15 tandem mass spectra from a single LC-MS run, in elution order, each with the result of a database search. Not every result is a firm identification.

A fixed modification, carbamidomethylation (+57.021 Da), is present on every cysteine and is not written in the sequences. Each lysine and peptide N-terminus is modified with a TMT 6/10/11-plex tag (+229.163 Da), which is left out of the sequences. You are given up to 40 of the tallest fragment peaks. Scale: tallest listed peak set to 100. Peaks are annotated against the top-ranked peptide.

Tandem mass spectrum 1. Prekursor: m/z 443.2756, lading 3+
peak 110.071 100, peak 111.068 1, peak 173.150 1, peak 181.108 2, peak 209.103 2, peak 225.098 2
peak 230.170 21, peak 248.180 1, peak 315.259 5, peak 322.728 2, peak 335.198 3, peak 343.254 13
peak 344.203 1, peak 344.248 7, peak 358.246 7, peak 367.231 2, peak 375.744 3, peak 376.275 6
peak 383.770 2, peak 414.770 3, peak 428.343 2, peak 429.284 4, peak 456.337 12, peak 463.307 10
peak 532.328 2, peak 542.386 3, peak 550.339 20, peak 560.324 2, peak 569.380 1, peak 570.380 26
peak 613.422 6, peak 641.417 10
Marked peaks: 110.071 -> Imm-H, 570.380 -> b3, 230.170 -> cleaved tag, 550.339 -> y3, 343.254 -> b1, 456.337 -> b2, 641.417 -> b4, 463.307 -> y2, 376.275 -> y1, 613.422 -> a4, 315.259 -> a1, 542.386 -> a3, 335.198 -> y4-H2O^2+, 209.103 -> internal-AH, 532.328 -> y3-H2O, 181.108 -> internal-AH-CO, 428.343 -> a2, 225.098 -> internal-HS, 344.203 -> y4^2+
Potential peptides:
1) LLNAHSSK (secure)
Modifications: only the fixed ones

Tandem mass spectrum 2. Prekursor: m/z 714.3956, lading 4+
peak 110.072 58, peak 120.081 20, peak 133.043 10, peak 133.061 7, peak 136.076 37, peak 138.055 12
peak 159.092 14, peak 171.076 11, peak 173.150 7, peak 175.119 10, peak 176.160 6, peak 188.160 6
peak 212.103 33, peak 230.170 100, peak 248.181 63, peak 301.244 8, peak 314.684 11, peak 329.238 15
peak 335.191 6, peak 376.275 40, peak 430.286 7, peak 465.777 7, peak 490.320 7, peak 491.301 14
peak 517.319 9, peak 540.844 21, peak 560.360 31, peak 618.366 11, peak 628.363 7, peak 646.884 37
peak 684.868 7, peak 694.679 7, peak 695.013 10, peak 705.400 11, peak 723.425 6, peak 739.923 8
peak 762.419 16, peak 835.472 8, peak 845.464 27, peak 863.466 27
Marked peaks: 230.170 -> cleaved tag, 376.275 -> y1, 646.884 -> y7^2+, 136.076 -> Imm-Y, 212.103 -> internal-PN, 560.360 -> y3, 845.464 -> y10^2+, 863.466 -> b7, 540.844 -> y5^2+, 762.419 -> b6, 329.238 -> b1, 159.092 -> Imm-W, 705.400 -> b5, 618.366 -> b4, 517.319 -> b3, 739.923 -> y8^2+, 301.244 -> a1, 835.472 -> a7, 430.286 -> b2, 723.425 -> y4
Potential peptides:
1) VTSTSGTITSPNWPDKYPSK selected as M+1 (probable)
Modifications: only the fixed ones

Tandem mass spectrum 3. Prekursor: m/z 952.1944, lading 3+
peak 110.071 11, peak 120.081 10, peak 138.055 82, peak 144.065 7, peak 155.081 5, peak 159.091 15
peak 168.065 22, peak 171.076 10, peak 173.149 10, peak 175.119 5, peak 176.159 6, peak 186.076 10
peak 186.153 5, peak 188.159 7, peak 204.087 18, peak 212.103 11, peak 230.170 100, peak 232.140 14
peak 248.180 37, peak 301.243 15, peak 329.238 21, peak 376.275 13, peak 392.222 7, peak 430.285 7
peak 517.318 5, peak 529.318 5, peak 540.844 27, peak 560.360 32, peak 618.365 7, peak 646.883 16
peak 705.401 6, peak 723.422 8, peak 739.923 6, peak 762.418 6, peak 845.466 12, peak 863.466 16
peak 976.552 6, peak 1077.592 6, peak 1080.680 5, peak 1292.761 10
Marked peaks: 230.170 -> cleaved tag, 560.360 -> y3, 540.844 -> y5^2+, 329.238 -> b1, 646.883 -> y7^2+, 863.466 -> b7, 159.091 -> Imm-W, 301.243 -> a1, 376.275 -> y1, 845.466 -> y10^2+, 1292.761 -> y7, 723.422 -> y4, 430.285 -> b2, 618.365 -> b4, 739.923 -> y8^2+, 705.401 -> b5, 762.418 -> b6, 976.552 -> b8, 1077.592 -> b9, 1080.680 -> y5, 517.318 -> b3
Potential peptides:
1) VTSTSGTITSPNWPDKYPSK selected as M+1 (secure)
Modifications: only the fixed ones

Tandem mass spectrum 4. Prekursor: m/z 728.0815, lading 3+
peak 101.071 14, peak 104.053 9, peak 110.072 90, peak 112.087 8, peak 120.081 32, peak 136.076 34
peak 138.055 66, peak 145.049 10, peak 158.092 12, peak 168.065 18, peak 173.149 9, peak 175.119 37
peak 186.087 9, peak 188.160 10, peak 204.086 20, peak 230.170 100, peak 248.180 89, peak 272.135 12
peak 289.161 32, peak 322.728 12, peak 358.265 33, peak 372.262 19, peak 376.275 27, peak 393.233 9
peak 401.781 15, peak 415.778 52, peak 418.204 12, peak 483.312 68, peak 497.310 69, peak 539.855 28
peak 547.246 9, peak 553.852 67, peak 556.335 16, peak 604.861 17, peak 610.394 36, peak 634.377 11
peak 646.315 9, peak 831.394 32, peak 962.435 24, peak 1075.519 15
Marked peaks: 230.170 -> cleaved tag, 497.310 -> b5^2+, 553.852 -> b6^2+, 415.778 -> b4^2+, 175.119 -> y1, 610.394 -> b7^2+, 136.076 -> Imm-Y, 289.161 -> y2, 831.394 -> y7, 962.435 -> y8, 372.262 -> b3^2+, 1075.519 -> y9, 101.071 -> Imm-Q, 418.204 -> y3, 322.728 -> b2^2+, 158.092 -> y1-NH3, 272.135 -> y2-NH3, 186.087 -> internal-GQ, 104.053 -> Imm-M, 547.246 -> y4, 646.315 -> y5, 112.087 -> Imm-R-NH3
Potential peptides:
1) KGVSYLLMGQVEENR selected as M+1 (probable)
Modifications: only the fixed ones

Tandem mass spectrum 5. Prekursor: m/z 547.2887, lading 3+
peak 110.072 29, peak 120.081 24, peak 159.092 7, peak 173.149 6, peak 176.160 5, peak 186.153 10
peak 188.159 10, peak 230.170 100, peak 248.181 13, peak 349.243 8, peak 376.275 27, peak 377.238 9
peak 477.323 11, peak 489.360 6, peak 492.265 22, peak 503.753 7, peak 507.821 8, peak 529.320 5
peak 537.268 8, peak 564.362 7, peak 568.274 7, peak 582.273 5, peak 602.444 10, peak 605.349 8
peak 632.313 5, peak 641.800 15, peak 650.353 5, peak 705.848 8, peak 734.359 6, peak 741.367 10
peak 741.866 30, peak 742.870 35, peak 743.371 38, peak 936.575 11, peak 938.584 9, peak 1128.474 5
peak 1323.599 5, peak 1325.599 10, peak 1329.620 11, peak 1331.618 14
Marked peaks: 230.170 -> cleaved tag, 376.275 -> y1, 120.081 -> Imm-F, 477.323 -> y2, 377.238 -> b1, 537.268 -> b2, 349.243 -> a1, 650.353 -> b3, 632.313 -> y8^2+
Potential peptides:
1) FCLFQSETK + a sodium ion in place of a proton (+21.982 Da) (site open) (favoured)

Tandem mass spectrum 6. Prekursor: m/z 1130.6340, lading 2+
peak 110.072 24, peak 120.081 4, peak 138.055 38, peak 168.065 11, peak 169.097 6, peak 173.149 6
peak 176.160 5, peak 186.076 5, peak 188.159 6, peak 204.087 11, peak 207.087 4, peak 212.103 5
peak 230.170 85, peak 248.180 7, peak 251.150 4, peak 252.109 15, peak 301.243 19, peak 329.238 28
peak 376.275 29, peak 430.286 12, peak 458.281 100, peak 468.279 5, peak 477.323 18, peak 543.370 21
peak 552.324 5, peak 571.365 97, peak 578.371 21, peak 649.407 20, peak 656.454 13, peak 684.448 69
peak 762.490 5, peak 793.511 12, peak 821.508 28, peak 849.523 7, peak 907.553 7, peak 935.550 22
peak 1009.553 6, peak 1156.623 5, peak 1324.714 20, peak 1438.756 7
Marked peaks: 458.281 -> b2, 571.365 -> b3, 230.170 -> cleaved tag, 684.448 -> b4, 376.275 -> y1, 821.508 -> b5, 329.238 -> b1, 110.072 -> Imm-H, 935.550 -> b6, 578.371 -> y3, 543.370 -> a3, 649.407 -> y4, 1324.714 -> y10, 301.243 -> a1, 477.323 -> y2, 252.109 -> internal-HN, 656.454 -> a4, 793.511 -> a5, 430.286 -> a2, 907.553 -> a6, 849.523 -> y6, 1438.756 -> y11, 1009.553 -> y7, 169.097 -> internal-PA, 212.103 -> internal-NP, 762.490 -> y5, 552.324 -> b8^2+, 1156.623 -> y8, 251.150 -> internal-LH, 120.081 -> Imm-F
Potential peptides:
1) VELLHNPAFCSLATTK selected as M+1 (secure)
Modifications: only the fixed ones

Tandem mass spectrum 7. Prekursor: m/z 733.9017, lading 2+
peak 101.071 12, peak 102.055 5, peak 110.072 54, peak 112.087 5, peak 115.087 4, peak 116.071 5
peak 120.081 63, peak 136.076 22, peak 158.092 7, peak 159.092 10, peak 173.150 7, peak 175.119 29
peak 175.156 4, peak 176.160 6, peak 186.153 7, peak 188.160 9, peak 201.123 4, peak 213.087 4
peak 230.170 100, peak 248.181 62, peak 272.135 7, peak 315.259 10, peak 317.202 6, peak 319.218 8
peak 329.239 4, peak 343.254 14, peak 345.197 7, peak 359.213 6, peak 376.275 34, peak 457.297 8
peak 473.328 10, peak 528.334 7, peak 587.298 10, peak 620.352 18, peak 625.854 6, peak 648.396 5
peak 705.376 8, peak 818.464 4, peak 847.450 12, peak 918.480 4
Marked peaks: 230.170 -> cleaved tag, 120.081 -> Imm-F, 175.119 -> y1, 620.352 -> y5, 343.254 -> b1, 847.450 -> b6, 315.259 -> a1, 457.297 -> b2, 158.092 -> y1-NH3, 272.135 -> y2-NH3, 528.334 -> b3, 112.087 -> Imm-R-NH3, 918.480 -> b7
Potential peptides:
1) LNAFGN(deam)AFLNR (secure)
Modifications: deamidation on N6

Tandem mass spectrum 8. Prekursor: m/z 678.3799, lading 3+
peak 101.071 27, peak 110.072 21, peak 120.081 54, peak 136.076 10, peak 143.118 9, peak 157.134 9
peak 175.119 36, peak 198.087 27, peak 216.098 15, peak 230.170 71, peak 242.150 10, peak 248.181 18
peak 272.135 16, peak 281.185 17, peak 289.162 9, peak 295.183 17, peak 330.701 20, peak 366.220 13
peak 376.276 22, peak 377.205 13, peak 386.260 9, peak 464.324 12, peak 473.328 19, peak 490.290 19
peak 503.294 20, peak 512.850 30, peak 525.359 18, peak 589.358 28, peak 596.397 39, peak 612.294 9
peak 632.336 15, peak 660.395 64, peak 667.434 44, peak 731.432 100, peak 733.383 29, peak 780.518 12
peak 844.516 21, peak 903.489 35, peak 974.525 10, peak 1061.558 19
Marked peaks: 731.432 -> b5, 230.170 -> cleaved tag, 660.395 -> b4, 667.434 -> b5-CH4SO, 596.397 -> b4-CH4SO, 175.119 -> y1, 903.489 -> y8, 733.383 -> y6, 589.358 -> b3, 101.071 -> Imm-Q, 198.087 -> internal-QS-H2O, 844.516 -> b6, 503.294 -> y4, 490.290 -> b2, 1061.558 -> y10, 525.359 -> b3-CH4SO, 272.135 -> y2-NH3, 216.098 -> internal-QS, 632.336 -> y5, 377.205 -> b1, 780.518 -> b6-CH4SO, 974.525 -> y9, 242.150 -> internal-IQ, 289.162 -> y2
Potential peptides:
1) M(ox)LVAAIQSAGLTETLNR (secure)
Modifications: oxidation on M1

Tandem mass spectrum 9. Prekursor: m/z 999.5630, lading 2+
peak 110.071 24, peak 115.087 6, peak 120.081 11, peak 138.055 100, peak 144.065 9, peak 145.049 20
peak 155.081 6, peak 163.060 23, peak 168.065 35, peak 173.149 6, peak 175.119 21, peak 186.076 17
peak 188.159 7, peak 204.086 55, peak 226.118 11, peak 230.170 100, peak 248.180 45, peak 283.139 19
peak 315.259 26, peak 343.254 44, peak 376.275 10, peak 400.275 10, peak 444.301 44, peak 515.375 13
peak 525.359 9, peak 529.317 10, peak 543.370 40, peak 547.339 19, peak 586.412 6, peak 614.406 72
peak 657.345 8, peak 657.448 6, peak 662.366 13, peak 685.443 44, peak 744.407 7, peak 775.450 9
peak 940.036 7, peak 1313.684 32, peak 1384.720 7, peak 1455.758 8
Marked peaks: 230.170 -> cleaved tag, 614.406 -> b4, 444.301 -> b2, 685.443 -> b5, 343.254 -> b1, 543.370 -> b3, 1313.684 -> y13, 315.259 -> a1, 175.119 -> y1, 515.375 -> a3, 120.081 -> Imm-F, 525.359 -> b3-H2O, 1455.758 -> y15, 657.345 -> y13^2+, 1384.720 -> y14, 586.412 -> a4, 657.448 -> a5
Potential peptides:
1) LTVAAPPSGGPGFLSIER (probable)
Modifications: only the fixed ones

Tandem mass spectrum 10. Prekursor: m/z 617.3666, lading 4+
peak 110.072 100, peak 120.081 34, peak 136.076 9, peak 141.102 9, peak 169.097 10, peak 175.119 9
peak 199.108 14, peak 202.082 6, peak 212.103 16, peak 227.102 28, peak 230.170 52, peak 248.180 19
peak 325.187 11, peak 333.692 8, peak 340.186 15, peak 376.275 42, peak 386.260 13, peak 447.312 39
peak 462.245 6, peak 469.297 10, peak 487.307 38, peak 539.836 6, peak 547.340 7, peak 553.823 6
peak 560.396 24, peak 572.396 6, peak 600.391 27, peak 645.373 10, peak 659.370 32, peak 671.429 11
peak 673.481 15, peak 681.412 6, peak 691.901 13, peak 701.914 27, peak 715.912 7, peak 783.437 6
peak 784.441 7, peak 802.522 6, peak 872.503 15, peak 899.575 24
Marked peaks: nothing assigned
Potential peptides: none found

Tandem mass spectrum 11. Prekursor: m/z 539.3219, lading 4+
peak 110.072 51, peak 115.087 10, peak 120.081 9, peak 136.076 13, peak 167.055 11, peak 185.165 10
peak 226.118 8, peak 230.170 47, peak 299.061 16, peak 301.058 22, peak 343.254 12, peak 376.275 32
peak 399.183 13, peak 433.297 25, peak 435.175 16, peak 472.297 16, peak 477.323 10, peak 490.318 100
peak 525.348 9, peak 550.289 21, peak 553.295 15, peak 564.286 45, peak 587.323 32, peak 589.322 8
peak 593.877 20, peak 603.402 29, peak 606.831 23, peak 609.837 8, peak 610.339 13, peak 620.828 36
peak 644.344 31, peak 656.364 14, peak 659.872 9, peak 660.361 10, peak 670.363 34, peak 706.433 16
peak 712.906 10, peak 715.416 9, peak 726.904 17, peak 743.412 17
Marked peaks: nothing assigned
Potential peptides: unassigned

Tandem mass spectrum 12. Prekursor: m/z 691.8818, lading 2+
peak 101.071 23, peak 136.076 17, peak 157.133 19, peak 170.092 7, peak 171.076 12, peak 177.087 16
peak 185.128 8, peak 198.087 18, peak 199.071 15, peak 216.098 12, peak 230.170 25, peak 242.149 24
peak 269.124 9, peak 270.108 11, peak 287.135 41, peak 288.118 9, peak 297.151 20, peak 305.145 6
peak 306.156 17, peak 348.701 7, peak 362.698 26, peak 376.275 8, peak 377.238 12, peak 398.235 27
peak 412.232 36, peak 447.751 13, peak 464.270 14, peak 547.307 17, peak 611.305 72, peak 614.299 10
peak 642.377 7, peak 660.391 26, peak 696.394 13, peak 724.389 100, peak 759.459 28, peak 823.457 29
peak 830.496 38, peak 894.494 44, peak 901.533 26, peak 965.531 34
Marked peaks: 724.389 -> b4, 611.305 -> b3, 894.494 -> b6, 287.135 -> y3-H2O, 830.496 -> b6-CH4SO, 965.531 -> b7, 823.457 -> b5, 759.459 -> b5-CH4SO, 901.533 -> b7-CH4SO, 660.391 -> b4-CH4SO, 230.170 -> cleaved tag, 242.149 -> internal-IQ, 101.071 -> Imm-Q, 157.133 -> internal-AI-CO, 198.087 -> internal-QS-H2O, 547.307 -> b3-CH4SO, 177.087 -> y2, 464.270 -> b2, 696.394 -> a4, 216.098 -> internal-QS, 377.238 -> b1, 288.118 -> y3-NH3, 185.128 -> internal-AI, 305.145 -> y3
Potential peptides:
1) FSM(ox)LVAAIQSA (secure)
Modifications: oxidation on M3

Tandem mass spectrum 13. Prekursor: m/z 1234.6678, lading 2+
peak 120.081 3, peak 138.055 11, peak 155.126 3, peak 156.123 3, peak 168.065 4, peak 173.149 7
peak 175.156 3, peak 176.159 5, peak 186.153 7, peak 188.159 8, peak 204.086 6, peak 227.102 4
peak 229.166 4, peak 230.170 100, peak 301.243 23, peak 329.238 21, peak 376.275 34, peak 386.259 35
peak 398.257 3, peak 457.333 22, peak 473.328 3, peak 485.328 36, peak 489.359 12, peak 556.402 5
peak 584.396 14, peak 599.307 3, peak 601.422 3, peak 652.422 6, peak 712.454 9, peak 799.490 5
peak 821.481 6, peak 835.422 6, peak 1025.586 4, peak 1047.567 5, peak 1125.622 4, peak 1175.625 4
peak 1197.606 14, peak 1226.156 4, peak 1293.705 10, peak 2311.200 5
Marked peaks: 230.170 -> cleaved tag, 485.328 -> b3, 386.259 -> b2, 376.275 -> y1, 301.243 -> a1, 457.333 -> a3, 329.238 -> b1, 584.396 -> b4, 1197.606 -> b9, 489.359 -> y2, 712.454 -> b5, 652.422 -> y3, 799.490 -> y4, 556.402 -> a4, 227.102 -> internal-PE, 1025.586 -> y6, 1226.156 -> precursor-NH3^2+, 120.081 -> Imm-F
Potential peptides:
1) VGVVQFSNDVFPEFYLK + a sodium ion in place of a proton (+21.982 Da) (site open) (probable)

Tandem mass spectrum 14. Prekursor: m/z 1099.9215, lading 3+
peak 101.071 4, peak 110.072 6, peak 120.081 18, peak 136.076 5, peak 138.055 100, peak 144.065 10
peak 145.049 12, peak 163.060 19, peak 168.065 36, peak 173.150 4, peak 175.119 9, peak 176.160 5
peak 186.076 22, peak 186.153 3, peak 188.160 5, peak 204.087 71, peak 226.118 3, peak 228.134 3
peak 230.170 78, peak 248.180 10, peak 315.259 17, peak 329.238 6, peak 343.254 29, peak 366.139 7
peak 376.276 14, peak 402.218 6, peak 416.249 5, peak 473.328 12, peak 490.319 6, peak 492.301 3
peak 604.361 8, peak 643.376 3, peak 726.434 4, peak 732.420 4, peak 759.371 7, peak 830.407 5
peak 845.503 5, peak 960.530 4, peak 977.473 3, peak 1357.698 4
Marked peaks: 230.170 -> cleaved tag, 120.081 -> Imm-F, 175.119 -> y1, 759.371 -> b5, 402.218 -> b2, 136.076 -> Imm-Y, 830.407 -> b6, 101.071 -> Imm-Q, 977.473 -> b7
Potential peptides:
1) GDLEN(deam)AFLNLVQCIQNKPLYFADR (uncertain)

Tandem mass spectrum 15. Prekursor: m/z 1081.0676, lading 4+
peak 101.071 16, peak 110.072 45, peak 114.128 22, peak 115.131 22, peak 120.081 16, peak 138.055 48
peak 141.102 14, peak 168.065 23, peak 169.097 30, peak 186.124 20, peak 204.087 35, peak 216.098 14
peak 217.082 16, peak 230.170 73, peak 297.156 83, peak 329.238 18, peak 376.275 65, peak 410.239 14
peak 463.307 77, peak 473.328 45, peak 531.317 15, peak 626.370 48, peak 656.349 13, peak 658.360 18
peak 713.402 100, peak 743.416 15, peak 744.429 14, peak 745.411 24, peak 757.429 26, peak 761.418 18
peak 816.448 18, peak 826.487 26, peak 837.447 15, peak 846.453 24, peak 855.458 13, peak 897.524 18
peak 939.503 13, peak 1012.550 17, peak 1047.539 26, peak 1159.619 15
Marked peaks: 713.402 -> y4, 297.156 -> internal-PAQ, 463.307 -> y2, 230.170 -> cleaved tag, 376.275 -> y1, 626.370 -> y3, 110.072 -> Imm-H, 169.097 -> internal-PA, 1047.539 -> b19^2+, 826.487 -> y5, 745.411 -> b5, 846.453 -> b15-H2O^2+, 329.238 -> b1, 897.524 -> y6, 761.418 -> b13^2+, 816.448 -> b6, 1012.550 -> y7, 217.082 -> internal-SE, 101.071 -> Imm-Q, 120.081 -> Imm-F, 1159.619 -> y8, 531.317 -> b3, 410.239 -> internal-PAQI, 216.098 -> internal-NT, 141.102 -> internal-PA-CO, 855.458 -> b15^2+, 939.503 -> b17^2+, 656.349 -> b11^2+
Potential peptides:
1) VMAVDALASSHPLSTPASEINTPAQISELFDAISYSK selected as M+2 (uncertain)
2) VMAVDALASSHPLSTPASEIN(deam)TPAQISELFDAISYSK selected as M+1 (outside chance)
3) VMAVDALASSHPLSTPASEINTPAQ(deam)ISELFDAISYSK selected as M+1 (outside chance)

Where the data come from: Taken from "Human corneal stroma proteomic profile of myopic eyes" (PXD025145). Species sampled: Homo sapiens. Recorded for this sample: run type: fraction series; material: corneal stroma tissue (surgical lenticule); clinical group: myopia; tmt channels: low myopia (3 pools) and high myopia (3 pools); fraction: fraction 14. Proteolysis was carried out with trypsin. Mass spectrometer Q Exactive, fragmentation HCD.